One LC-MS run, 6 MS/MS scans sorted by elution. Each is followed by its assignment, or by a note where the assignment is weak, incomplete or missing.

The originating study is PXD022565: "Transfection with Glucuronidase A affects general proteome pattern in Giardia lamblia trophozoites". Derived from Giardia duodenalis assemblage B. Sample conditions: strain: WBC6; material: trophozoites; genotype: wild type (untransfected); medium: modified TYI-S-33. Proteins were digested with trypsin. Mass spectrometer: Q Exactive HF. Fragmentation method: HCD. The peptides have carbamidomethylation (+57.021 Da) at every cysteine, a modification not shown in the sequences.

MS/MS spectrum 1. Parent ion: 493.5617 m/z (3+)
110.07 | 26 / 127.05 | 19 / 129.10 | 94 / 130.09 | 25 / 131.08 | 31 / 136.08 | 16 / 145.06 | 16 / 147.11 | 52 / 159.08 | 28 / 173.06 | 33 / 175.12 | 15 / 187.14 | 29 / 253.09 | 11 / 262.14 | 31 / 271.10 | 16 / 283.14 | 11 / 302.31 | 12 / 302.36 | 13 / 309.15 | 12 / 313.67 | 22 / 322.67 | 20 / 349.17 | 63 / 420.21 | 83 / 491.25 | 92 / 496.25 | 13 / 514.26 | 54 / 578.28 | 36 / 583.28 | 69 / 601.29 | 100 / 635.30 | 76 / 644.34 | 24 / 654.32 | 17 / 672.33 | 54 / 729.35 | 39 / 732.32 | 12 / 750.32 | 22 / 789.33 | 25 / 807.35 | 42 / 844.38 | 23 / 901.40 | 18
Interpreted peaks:
147.11,y1 +K
262.14,y2 +D
349.17,y3 +S
420.21,y4 +A
491.25,y5 +A
578.28,y6 +S
635.30,y7 +G
750.32,y8 +D
807.35,y9 +G
514.26,b4
601.29,b5 +S
672.33,b6 +A
729.35,b7 +G
844.38,b8 +D
901.40,b9 +G
129.10,y1-H2O
130.09,y1-NH3
309.15,y7-H2O²⁺
732.32,y8-H2O
789.33,y9-H2O
496.25,b4-H2O
583.28,b5-H2O
654.32,b6-H2O
644.34,a6
127.05,internal GS-H2O
131.08,internal SA-CO
145.06,internal GS
159.08,internal SA
173.06,internal GD
Top hit: ERLDSAGDGSAASDK 99%

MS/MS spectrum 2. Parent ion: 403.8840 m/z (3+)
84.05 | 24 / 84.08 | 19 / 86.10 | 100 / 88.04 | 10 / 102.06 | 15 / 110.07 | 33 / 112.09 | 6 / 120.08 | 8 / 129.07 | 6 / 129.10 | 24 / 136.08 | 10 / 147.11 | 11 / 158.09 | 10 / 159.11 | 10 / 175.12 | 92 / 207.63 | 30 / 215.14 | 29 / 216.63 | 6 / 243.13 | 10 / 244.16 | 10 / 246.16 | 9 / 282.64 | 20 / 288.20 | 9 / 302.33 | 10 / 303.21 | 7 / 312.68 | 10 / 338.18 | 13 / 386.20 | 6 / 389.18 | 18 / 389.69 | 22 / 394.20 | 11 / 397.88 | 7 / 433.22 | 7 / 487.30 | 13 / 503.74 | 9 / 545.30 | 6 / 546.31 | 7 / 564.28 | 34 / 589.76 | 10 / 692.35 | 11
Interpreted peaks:
175.12,y1 +R
487.30,y4 +AIQ
312.68,y5²⁺ +H
158.09,y1-NH3
389.18,b7-NH3²⁺
397.88,precursor-H2O³⁺
338.18,internal SLH
84.05,immonium E-H2O
86.10,immonium L/I
102.06,immonium E
110.07,immonium H
112.09,immonium R-NH3
Top hit: QQESLHAIQR 90%

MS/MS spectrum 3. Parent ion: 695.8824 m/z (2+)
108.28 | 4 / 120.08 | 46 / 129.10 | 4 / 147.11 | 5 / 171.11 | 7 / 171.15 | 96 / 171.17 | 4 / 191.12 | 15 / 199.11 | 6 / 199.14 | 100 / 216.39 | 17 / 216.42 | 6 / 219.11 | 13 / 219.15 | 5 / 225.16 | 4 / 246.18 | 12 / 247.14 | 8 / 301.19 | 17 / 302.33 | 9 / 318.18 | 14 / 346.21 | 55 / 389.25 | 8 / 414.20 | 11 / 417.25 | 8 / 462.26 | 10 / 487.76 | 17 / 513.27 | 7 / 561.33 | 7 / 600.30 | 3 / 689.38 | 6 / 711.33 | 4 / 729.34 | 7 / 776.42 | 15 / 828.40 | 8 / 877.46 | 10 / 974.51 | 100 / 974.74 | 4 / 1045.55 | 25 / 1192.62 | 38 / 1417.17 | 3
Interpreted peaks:
147.11,y1 +K
246.18,y2 +V
462.26,y4 +SE
561.33,y5 +V
689.38,y6 +Q
776.42,y7 +S
877.46,y8 +T
974.51,y9 +P
487.76,y9²⁺
1045.55,y10 +A
1192.62,y11 +F
199.14,b2 +VV
346.21,b3 +F
417.25,b4 +A
129.10,y1-H2O
171.15,a2
389.25,a4
171.11,internal PT-CO
191.12,internal FA-CO
199.11,internal PT
219.11,internal FA
219.15,internal VF-CO
247.14,internal VF
318.18,internal VFA
414.20,internal PTSQ
513.27,internal PTSQV
600.30,internal PTSQVS
120.08,immonium F
Top hit: VVFAPTSQVSEVK 99%

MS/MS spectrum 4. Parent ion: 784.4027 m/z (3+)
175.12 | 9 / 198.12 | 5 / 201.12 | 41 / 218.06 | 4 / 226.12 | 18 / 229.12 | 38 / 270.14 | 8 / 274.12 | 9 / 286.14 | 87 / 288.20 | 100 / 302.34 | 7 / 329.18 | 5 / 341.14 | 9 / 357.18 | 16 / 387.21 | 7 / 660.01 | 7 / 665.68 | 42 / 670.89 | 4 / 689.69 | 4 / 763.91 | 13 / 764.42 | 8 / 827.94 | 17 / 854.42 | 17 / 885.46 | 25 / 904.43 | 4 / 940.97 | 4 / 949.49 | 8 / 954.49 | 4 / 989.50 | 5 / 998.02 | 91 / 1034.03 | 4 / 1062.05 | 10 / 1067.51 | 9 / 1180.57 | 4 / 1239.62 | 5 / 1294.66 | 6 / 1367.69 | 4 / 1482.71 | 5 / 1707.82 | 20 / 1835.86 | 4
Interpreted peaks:
175.12,y1 +R
288.20,y2 +L
670.89,y12²⁺
763.91,y14²⁺ +GE
827.94,y15²⁺ +Q
885.46,y16²⁺ +D
949.49,y17²⁺ +Q
998.02,y18²⁺ +P
1062.05,y20²⁺ +GA
229.12,b2 +DL
286.14,b3 +G
357.18,b4 +A
989.50,y18-NH3²⁺
201.12,a2
329.18,a4
198.12,internal PQ-CO
226.12,internal PQ
341.14,internal PQD
Top hit: DLGAPQDQGEVAALRQEVADLR 90%

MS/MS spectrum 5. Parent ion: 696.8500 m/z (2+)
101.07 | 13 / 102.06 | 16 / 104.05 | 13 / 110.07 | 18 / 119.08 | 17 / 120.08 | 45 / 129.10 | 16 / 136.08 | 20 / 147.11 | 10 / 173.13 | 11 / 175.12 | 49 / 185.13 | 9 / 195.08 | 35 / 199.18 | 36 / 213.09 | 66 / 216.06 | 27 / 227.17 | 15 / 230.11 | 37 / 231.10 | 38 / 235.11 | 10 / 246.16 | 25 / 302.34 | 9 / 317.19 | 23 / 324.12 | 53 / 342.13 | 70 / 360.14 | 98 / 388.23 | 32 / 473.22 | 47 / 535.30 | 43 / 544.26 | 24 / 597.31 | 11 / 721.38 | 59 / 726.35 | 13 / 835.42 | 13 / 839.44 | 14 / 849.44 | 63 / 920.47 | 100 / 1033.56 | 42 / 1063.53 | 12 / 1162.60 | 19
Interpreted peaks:
175.12,y1 +R
246.16,y2 +A
317.19,y3 +A
388.23,y4 +A
535.30,y5 +F
721.38,y6 +W
849.44,y7 +Q
920.47,y8 +A
1033.56,y9 +L
1162.60,y10 +E
231.10,b2 +(+42.01)-ST
360.14,b3 +E
473.22,b4 +L
544.26,b5 +A
213.09,b2-H2O
342.13,b3-H2O
102.06,a1
185.13,internal LA
101.07,immonium Q
120.08,immonium F
Top hit: (+42.01)-STELAQWFAAAR 99%

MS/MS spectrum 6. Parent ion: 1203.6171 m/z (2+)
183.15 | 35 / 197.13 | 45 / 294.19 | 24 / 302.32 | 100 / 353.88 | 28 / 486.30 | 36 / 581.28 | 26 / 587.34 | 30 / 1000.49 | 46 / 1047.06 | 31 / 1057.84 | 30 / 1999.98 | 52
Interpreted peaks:
486.30,y4
587.34,y5 +T
1999.98,y18
1000.49,y18²⁺
197.13,b2 +PV
294.19,b3 +P
Top hit: PVPIPGTPCPDFEVDVVTPELK 60%; alternatively something unlisted 40%